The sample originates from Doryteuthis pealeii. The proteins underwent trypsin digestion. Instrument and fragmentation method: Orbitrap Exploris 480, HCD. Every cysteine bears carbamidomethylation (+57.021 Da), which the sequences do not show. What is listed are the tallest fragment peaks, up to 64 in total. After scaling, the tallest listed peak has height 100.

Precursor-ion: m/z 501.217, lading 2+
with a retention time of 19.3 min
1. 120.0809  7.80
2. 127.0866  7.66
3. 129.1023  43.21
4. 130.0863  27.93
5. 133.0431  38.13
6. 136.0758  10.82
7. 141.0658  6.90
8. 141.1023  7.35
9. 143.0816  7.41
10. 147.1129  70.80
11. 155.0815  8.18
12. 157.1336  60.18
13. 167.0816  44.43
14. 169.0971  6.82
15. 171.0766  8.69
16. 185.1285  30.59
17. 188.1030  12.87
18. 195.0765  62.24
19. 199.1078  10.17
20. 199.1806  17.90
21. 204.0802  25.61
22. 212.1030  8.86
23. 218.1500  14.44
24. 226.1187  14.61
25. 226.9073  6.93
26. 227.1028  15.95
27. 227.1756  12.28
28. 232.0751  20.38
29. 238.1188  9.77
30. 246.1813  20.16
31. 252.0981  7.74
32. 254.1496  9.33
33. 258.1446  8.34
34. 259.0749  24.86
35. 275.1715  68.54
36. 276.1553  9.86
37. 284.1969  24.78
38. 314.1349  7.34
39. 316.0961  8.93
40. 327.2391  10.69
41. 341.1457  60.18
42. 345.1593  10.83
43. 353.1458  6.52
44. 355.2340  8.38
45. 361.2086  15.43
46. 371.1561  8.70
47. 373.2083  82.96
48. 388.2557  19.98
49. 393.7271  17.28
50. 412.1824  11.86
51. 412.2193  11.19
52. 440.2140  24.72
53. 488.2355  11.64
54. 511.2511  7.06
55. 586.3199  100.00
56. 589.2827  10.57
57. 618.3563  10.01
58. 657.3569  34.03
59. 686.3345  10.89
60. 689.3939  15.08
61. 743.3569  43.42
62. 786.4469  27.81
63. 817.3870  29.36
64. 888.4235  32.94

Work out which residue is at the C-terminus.
Lysine, i.e. K.

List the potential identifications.
(-17.03)-QM(+15.99)GPTDPEK [0.99]

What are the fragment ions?
129.1023 -> y1-H2O | 130.0863 -> y1-NH3 | 147.1129 -> y1 | 195.0765 -> b2-CH4SO | 252.0981 -> b3-CH4SO | 258.1446 -> y2-H2O | 259.0749 -> b2 | 276.1553 -> y2 | 314.1349 -> int. PTD | 316.0961 -> b3 | 371.1561 -> int. GPTD | 373.2083 -> y3 | 488.2355 -> y4 | 589.2827 -> y5 | 686.3345 -> y6 | 743.3569 -> y7
Probably co-isolated: IACAPQDVK [z=2] - 185.1285 -> b2 | 246.1813 -> y2 | 345.1593 -> b3 | 361.2086 -> y3 | 586.3199 -> y5 | 657.3569 -> y6 | 817.3870 -> y7 | 888.4235 -> y8